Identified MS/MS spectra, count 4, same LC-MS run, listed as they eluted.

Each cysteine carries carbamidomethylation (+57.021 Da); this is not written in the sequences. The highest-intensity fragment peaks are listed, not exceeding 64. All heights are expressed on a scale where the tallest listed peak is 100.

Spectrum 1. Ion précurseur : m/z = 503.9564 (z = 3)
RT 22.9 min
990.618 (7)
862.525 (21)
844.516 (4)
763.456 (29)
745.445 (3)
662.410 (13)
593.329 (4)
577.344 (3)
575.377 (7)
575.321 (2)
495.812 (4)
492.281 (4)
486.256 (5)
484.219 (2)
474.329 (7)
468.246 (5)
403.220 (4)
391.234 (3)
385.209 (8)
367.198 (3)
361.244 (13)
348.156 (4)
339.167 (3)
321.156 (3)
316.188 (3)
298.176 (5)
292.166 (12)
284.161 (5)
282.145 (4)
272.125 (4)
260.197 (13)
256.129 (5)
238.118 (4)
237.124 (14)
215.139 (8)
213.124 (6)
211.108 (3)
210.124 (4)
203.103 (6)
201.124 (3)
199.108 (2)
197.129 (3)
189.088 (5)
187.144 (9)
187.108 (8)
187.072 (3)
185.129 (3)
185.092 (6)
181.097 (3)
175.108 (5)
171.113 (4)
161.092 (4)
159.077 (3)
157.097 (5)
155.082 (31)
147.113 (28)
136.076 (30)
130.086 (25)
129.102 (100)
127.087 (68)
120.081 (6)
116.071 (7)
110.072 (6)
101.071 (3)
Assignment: GPTTYKVTSTLTIK
P(correct): 99%
Fragment ions:
127.087: a2
129.102: y1-18
130.086: y1-17
136.076: Y immonium
147.113: y1
155.082: b2
161.092: internal TS-28
171.113: internal PT-28
175.108: internal TT-28
181.097: internal PT-18
185.092: internal TT-18
187.144: internal TL-28
189.088: internal TS
197.129: internal TL-18
199.108: internal PT
201.124: internal VT
203.103: internal TT
215.139: internal TL
238.118: b3-18
256.129: b3
260.197: y2
292.166: internal YK
298.176: internal TLT-18
316.188: internal TLT
339.167: b4-18
361.244: y3
391.234: internal YKV
403.220: internal TSTL
468.246: b9^2
474.329: y4
492.281: internal TYKV
495.812: y9^2
575.377: y5
577.344: y10^2
662.410: y6
745.445: y7-18
763.456: y7
844.516: y8-18
862.525: y8
990.618: y9

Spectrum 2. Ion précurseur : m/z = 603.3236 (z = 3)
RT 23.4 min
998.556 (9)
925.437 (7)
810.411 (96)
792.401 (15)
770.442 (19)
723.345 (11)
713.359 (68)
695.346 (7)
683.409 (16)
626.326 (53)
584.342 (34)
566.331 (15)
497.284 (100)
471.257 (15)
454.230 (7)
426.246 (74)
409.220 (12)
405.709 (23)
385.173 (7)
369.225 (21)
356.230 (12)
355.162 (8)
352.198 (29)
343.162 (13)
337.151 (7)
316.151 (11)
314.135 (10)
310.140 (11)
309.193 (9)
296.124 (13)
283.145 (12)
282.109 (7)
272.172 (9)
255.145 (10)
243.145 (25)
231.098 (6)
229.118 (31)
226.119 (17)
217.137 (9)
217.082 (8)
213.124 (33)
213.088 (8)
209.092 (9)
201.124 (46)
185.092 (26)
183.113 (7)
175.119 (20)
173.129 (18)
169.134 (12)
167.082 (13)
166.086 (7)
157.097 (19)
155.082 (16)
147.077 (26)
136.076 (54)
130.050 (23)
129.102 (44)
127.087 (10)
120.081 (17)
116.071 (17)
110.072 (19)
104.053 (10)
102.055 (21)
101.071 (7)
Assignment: VENKIVSLDPSEAGPPR
P(correct): 99%
Fragment ions:
102.055: E immonium
127.087: internal GP-28
155.082: internal GP
157.097: internal PS-28
167.082: internal PS-18
175.119: y1
185.092: internal PS
201.124: a2
213.088: internal DP
217.082: internal SE
226.119: internal AGP
229.118: b2
243.145: internal NK
255.145: y2-17
272.172: y2
296.124: internal PSE-18
314.135: internal PSE
316.151: internal SLD
343.162: b3
352.198: y3-17
355.162: internal EAGP
356.230: internal NKI
369.225: y3
385.173: internal PSEA
405.709: y8^2
409.220: y4-17
426.246: y4
454.230: b4-17
471.257: b4
497.284: y5
566.331: b5-18
584.342: b5
626.326: y6
683.409: b6
695.346: y7-18
713.359: y7
770.442: b7
792.401: y8-18
810.411: y8
925.437: y9
998.556: b9

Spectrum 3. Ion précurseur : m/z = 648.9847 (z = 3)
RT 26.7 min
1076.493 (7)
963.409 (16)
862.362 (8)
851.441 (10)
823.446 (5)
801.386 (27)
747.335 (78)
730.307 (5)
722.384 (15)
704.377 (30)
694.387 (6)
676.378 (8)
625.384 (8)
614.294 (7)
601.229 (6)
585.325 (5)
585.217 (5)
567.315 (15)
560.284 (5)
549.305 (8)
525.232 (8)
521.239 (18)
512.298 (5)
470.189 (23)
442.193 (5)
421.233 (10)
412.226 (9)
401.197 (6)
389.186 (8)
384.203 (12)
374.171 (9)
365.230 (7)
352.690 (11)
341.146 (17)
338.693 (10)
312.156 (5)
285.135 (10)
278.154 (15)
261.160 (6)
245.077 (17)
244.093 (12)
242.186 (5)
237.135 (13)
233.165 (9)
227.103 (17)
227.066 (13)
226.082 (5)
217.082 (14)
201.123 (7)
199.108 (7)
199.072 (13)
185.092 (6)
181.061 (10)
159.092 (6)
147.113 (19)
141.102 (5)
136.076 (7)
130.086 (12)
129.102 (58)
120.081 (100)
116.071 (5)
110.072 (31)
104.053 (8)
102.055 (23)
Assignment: EDLKVHFLTDPENEMK
P(correct): 99%
Fragment ions:
102.055: a1
104.053: M immonium
110.072: H immonium
120.081: F immonium
129.102: y1-18
130.086: y1-17
147.113: y1
199.108: internal PE-28
217.082: a2
226.082: internal EN-18
227.066: b2-18
227.103: internal PE
233.165: internal FL-28
237.135: internal VH
242.186: internal LK
244.093: internal EN
245.077: b2
261.160: internal FL
278.154: y2
285.135: internal HF
341.146: internal PEN
352.690: b6-18^2
365.230: internal KVH
374.171: y6^2
384.203: internal VHF
389.186: y3-18
470.189: internal PENE
512.298: internal KVHF
521.239: y4
567.315: b5-18
585.325: b5
601.229: internal PENEM
694.387: a6
704.377: b6-18
722.384: b6
730.307: y6-17
747.335: y6
851.441: b7-18
862.362: y7
963.409: y8
1076.493: y9

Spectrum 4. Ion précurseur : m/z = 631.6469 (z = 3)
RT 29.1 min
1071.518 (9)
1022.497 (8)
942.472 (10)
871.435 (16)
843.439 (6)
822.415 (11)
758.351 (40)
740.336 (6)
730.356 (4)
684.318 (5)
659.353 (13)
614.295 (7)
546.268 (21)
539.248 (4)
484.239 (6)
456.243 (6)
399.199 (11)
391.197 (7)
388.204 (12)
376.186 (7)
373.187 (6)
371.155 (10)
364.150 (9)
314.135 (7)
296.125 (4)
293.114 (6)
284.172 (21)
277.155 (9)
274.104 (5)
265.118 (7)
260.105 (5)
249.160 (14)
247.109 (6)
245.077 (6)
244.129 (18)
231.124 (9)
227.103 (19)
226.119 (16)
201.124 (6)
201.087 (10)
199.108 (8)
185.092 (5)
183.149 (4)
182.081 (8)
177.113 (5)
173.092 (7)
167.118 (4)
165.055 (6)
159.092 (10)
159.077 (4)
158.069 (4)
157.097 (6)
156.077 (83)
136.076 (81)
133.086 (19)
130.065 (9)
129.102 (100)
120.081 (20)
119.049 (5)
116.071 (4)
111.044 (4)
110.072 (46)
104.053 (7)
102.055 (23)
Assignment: KMGAPESGLAEYLFDKH
P(correct): 99%
Fragment ions:
102.055: E immonium
104.053: M immonium
110.072: H immonium
120.081: F immonium
136.076: Y immonium
156.077: y1
173.092: internal AE-28
199.108: internal PE-28
201.087: internal AE
226.119: internal GAP
227.103: internal PE
244.129: internal DK
249.160: internal YL-28
260.105: internal MGA
265.118: internal EY-28
274.104: internal ESG
277.155: internal YL
284.172: y2
293.114: internal EY
296.125: internal PES-18
314.135: internal PES
364.150: internal AEY
371.155: internal PESG
376.186: internal LFD
388.204: b4
391.197: internal FDK
399.199: y3
484.239: internal PESGL
539.248: internal YLFD
546.268: y4
614.295: b6
659.353: y5
730.356: a8
740.336: b8-18
758.351: b8
822.415: y6
843.439: a9
871.435: b9
942.472: b10
1022.497: y8
1071.518: b11

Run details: The sample is from Homo sapiens. HLA-DQ was affinity purified with anti-DQ antibody SPV-L3, and peptides were acid eluted and desalted on C18 tips. Analysis used nano-LC on a PepMap C18 15 cm column with a 45 min gradient, Q Exactive data-dependent MS/MS, and MaxQuant label-free quantification. Conditions of this sample: strain: EBV-transformed B-lymphoblastoid cell line; material: cells; medium: RPMI with 10% fetal calf serum; extract: HLA-DQ bound peptides, anti-DQ affinity purification and acid elution; method: nano-LC C18, Q Exactive data-dependent acquisition, positive mode. The method of fragmentation was HCD.